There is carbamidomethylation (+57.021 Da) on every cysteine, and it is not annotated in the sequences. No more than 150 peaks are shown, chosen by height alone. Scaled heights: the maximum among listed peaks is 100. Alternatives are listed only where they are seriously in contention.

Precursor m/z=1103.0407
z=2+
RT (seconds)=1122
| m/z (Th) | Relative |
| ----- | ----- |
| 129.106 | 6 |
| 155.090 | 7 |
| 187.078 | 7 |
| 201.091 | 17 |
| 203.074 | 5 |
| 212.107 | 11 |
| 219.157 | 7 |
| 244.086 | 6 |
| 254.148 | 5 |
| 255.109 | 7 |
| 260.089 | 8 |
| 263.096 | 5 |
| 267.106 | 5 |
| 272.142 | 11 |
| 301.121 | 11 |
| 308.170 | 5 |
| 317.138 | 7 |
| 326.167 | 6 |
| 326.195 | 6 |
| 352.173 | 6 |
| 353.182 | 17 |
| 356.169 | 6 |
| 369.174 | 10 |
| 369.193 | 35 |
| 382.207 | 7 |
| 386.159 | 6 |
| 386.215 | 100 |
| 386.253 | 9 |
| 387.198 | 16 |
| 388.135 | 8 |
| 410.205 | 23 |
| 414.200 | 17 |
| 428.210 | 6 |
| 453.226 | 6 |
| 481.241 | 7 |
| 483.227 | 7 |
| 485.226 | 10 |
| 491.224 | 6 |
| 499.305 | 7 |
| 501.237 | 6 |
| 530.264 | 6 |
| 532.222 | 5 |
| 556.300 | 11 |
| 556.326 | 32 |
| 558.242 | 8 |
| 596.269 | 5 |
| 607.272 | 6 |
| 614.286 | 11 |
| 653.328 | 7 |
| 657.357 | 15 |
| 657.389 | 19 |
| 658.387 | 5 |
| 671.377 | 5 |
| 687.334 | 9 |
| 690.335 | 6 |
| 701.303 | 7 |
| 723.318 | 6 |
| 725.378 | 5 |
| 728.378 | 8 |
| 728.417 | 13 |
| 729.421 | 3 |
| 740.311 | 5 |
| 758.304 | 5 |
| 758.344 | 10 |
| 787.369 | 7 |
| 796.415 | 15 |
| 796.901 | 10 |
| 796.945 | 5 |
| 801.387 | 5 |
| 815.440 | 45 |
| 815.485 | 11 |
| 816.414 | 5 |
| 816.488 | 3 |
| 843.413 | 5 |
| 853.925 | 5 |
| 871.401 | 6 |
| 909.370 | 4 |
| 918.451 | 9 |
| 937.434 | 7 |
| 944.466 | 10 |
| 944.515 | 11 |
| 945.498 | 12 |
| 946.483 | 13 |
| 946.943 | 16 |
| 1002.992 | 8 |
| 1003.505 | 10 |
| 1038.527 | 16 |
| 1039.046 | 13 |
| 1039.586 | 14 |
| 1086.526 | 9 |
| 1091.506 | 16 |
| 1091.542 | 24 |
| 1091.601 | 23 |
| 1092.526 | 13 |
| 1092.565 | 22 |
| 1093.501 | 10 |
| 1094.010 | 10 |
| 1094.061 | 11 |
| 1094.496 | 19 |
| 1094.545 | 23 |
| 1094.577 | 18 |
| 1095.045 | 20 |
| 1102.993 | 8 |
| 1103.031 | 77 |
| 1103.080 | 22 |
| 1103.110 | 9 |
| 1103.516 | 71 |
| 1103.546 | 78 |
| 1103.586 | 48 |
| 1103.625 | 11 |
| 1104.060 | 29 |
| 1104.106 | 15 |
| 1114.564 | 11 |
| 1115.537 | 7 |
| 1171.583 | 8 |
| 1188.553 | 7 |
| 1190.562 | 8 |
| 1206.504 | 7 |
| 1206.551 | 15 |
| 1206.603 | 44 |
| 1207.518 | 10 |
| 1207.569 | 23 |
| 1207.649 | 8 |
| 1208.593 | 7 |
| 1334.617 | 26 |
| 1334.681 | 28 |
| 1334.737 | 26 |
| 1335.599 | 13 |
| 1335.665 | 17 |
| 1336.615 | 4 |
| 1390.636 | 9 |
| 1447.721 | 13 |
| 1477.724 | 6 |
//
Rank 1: EALGGADSGLKDFESATGIPNR (prob. 99%)
PTMs: none | Formula: C93H149N27O35 | Theoretical neutral mass: 2204.0709 Da | Matched intensity: 33% | Observed mass: 2204.067 Da | Stretches of unproven order: P20-R22
Peak labels:
386.215 → y3
499.305 → y4
556.326 → y5
657.357 → y6
728.417 → y7
815.440 → y8
944.466 → y9
1091.542 → y10
1206.603 → y11
1334.681 → y12
796.415 → y15²⁺
853.925 → y16²⁺
946.483 → y19²⁺
1002.992 → y20²⁺
1038.527 → y21²⁺
201.091 → b2
428.210 → b5
614.286 → b7
701.303 → b8
758.344 → b9
871.401 → b10
1390.636 → b14
369.193 → y3-NH3
1188.553 → y11-H2O
353.182 → b4-H2O
410.205 → b5-H2O
481.241 → b6-H2O
596.269 → b7-H2O
740.311 → b9-H2O
1094.061 → prec-H2O²⁺
1094.545 → prec-NH3²⁺
260.089 → internal-DSG
729.421 → y7 isotope
1095.045 → prec-NH3²⁺ isotope

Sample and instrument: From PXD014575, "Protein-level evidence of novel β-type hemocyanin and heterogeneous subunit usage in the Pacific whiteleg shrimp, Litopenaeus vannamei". The sample comes from Penaeus vannamei. The sample: material: hemolymph. Digest: trypsin. Source instrument: TripleTOF 5600.